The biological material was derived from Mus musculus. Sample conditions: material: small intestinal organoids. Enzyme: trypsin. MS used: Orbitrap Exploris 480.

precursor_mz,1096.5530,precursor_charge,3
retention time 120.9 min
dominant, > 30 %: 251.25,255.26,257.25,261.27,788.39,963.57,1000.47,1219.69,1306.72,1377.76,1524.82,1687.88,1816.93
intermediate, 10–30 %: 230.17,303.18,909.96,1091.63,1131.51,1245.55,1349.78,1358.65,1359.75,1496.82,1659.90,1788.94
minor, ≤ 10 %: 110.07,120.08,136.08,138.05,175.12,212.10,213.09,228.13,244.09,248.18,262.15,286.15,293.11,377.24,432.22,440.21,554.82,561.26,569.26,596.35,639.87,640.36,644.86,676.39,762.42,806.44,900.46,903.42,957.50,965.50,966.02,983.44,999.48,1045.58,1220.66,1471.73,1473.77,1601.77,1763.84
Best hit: [+229.1629]-FNK[+229.1629]DQQSAFYEILNMPN[+0.9840]LNEEQR
Conf.: 95%
Molecular formula: C139[13C]8H225N35[15N]2O46S
Bonds covered: 19 of 22
Protein match: Immunoglobulin G-binding protein A (spa, P38507)
Protein positions: 100-122
Neutral mass: 3286.637 Da
Stretches of unproven order: N2-D4, L18-N19
Assigned peaks: {"120.08": "immonium F", "136.08": "immonium Y", "175.12": "y1", "213.09": "internal-PN[+0.9840]", "228.13": "internal-LN", "230.17": "intact tag", "244.09": "internal-DQ", "286.15": "y2-NH3", "293.11": "internal-YE", "303.18": "y2", "377.24": "b1", "432.22": "y3", "561.26": "y4", "569.26": "internal-PN[+0.9840]LNE", "644.86": "b7-H2O++", "788.39": "y6", "900.46": "b11-NH3++", "903.42": "y7", "963.57": "b4", "965.50": "b12++", "983.44": "y8-NH3", "1000.47": "y8", "1091.63": "b5", "1131.51": "y9", "1219.69": "b6", "1245.55": "y10", "1306.72": "b7", "1358.65": "y11", "1359.75": "b8-H2O", "1377.76": "b8", "1471.73": "y12", "1496.82": "a9", "1524.82": "b9", "1659.90": "a10", "1687.88": "b10", "1763.84": "y14", "1788.94": "a11", "1816.93": "b11"}